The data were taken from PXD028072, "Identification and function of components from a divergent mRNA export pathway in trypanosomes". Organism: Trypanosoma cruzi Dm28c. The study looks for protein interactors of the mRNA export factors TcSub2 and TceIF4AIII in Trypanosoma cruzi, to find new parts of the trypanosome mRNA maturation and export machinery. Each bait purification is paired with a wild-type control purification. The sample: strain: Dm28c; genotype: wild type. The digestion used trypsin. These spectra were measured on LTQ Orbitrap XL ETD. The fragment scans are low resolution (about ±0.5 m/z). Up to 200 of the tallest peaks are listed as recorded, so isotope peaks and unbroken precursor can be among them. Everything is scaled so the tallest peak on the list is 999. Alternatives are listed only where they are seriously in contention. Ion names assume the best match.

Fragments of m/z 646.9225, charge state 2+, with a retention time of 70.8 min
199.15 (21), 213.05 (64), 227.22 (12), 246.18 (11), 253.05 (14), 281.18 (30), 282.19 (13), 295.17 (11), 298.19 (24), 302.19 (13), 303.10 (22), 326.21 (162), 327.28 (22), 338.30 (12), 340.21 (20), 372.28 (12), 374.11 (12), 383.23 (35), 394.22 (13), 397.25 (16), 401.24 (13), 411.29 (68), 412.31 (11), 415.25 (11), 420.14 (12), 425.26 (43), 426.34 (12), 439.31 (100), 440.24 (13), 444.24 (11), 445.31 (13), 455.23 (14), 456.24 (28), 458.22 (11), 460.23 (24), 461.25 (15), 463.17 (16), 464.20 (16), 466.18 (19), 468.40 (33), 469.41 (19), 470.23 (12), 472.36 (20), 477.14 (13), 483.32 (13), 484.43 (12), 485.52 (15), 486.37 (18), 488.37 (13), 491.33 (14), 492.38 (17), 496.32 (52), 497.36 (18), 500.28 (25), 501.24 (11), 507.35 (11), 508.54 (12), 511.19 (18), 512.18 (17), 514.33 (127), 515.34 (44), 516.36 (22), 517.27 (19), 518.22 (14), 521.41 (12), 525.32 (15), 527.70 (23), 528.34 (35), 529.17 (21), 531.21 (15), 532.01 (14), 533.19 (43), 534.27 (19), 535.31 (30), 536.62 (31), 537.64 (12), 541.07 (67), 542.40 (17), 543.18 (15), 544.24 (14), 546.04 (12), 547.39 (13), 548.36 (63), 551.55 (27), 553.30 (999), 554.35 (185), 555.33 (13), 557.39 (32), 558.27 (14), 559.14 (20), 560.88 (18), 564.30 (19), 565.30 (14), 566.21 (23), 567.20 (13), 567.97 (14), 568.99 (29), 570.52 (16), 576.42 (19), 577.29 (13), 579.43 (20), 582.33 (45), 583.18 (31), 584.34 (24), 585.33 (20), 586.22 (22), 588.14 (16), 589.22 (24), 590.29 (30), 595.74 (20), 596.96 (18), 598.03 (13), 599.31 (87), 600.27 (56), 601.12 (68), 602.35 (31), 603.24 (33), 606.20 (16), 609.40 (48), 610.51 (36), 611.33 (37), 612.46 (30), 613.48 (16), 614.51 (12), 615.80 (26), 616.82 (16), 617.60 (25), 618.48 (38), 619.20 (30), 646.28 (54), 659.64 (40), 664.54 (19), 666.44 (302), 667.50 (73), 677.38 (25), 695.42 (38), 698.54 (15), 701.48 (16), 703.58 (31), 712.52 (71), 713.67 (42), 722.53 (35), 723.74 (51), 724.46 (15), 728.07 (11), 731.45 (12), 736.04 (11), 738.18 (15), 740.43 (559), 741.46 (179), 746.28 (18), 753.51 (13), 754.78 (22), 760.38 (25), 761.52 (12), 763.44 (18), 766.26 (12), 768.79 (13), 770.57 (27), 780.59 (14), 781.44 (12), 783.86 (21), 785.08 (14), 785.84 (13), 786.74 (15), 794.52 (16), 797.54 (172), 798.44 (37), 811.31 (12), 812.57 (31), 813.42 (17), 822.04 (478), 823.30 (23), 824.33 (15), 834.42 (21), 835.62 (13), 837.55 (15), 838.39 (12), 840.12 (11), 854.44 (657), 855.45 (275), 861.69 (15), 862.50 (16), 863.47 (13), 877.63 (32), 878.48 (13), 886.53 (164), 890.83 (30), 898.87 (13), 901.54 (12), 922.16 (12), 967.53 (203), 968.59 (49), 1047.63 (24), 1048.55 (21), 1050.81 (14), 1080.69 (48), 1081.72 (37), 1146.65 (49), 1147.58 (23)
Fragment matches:
m/z 213.05: b2
m/z 298.19: a3
m/z 326.21: b3
m/z 411.29: a4
m/z 439.31: b4
m/z 440.24: b4 M+1
m/z 456.24: y4
m/z 468.40: a5
m/z 496.32: b5
m/z 497.36: b5 M+1
m/z 535.31: y5-18
m/z 553.30: y5
m/z 554.35: y5 M+1
m/z 599.31: a6
m/z 609.40: b6-18
m/z 666.44: y6
m/z 667.50: y6 M+1
m/z 722.53: b7-18
m/z 740.43: b7
m/z 741.46: b7 M+1
m/z 797.54: y7
m/z 798.44: y7 M+1
m/z 854.44: y8
m/z 855.45: y8 M+1
m/z 967.53: y9
m/z 968.59: y9 M+1
m/z 1047.63: b10
m/z 1080.69: y10
m/z 1081.72: y10 M+1
m/z 1146.65: b11
m/z 1147.58: b11 M+1
Best candidate: VLLIGMLPPIVK
Probability correct: 99%
PTMs: none; Chemical formula: C63H113N13O13S; Monoisotopic mass: 1291.8302 Da; Bonds covered: 9 of 11; Observed mass: 1291.830 Da